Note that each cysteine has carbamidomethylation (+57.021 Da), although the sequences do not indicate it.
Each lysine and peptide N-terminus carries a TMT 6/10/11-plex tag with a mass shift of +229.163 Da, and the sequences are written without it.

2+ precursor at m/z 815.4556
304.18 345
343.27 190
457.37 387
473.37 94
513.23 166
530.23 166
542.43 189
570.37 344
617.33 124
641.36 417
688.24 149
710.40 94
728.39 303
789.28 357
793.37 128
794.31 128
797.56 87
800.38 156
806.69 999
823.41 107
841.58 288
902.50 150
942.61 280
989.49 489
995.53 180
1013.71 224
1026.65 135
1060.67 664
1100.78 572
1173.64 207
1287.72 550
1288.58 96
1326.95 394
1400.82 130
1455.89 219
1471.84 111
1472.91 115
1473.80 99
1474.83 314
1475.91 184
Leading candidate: LNLASLTASPEER (very strong)
PTMs: only the fixed ones
Molecular formula: C67[13C]4H121N18[15N]O24
Mass error: +1.8 ppm
Matched intensity: 81%
Bond coverage: 11 of 12
Source protein: Transcription elongation factor SPT5 (PAPYR_9632, A0ABQ8U7U9)
Residues: 239-251
Precursor neutral mass: 1628.897 Da
Order taken from the database: P10-E11
Assignments:
304.18 → y2
343.27 → b1
457.37 → b2
513.23 → y4-NH3
530.23 → y4
542.43 → a3
570.37 → b3
617.33 → y5
641.36 → b4
688.24 → y6
710.40 → b5-H2O
728.39 → b5
789.28 → y7
806.69 → p-H2O(2+)
841.58 → b6
902.50 → y8
942.61 → b7
989.49 → y9
1013.71 → b8
1060.67 → y10
1100.78 → b9
1173.64 → y11
1287.72 → y12
1288.58 → y12 M+1
1326.95 → b11
1455.89 → b12

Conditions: The origin of the sample is Paratrimastix pyriformis. The sample: material: cells; tmt channels: differential centrifugation subcellular fractions (LOPIT). Proteins were subjected to digestion with trypsin. MS2 spectra: CID, acquired on Orbitrap Fusion. Fragments were measured at unit resolution, so match them within 0.5 m/z.